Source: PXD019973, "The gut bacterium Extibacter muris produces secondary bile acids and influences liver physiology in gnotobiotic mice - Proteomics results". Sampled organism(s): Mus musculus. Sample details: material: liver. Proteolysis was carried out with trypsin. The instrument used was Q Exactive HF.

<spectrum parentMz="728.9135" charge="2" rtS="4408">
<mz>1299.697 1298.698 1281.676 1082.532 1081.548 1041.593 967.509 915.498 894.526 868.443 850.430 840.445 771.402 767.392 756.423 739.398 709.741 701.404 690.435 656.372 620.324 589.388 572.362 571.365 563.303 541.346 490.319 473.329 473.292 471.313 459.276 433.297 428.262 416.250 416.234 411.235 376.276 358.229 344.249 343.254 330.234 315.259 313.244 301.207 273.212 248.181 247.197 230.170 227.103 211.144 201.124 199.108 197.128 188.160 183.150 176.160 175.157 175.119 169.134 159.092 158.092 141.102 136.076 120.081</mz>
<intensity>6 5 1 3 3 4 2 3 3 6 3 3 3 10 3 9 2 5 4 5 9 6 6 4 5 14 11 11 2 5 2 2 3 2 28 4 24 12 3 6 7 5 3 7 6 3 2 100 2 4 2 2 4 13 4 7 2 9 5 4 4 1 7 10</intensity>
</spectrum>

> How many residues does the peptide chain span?
A total of 9 residues.

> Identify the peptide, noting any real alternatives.
(tmt)-ADFGFTVNK(tmt) - almost certain, 99%

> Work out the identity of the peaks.
120.081 (immonium F) | 230.170 (tag ion) | 273.212 (a1) | 301.207 (b1) | 376.276 (y1) | 416.234 (b2) | 473.292 (y2-17) | 490.319 (y2) | 563.303 (b3) | 572.362 (y3-17) | 589.388 (y3) | 620.324 (b4) | 690.435 (y4) | 739.398 (a5) | 767.392 (b5) | 840.445 (a6) | 850.430 (b6-18) | 868.443 (b6) | 894.526 (y6) | 967.509 (b7) | 1041.593 (y7) | 1081.548 (b8)

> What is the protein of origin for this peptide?
Sarcosine dehydrogenase, mitochondrial (Sardh, Q99LB7), residues 856 to 864.

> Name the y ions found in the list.
y1, y2, y3, y4, y6 and y7.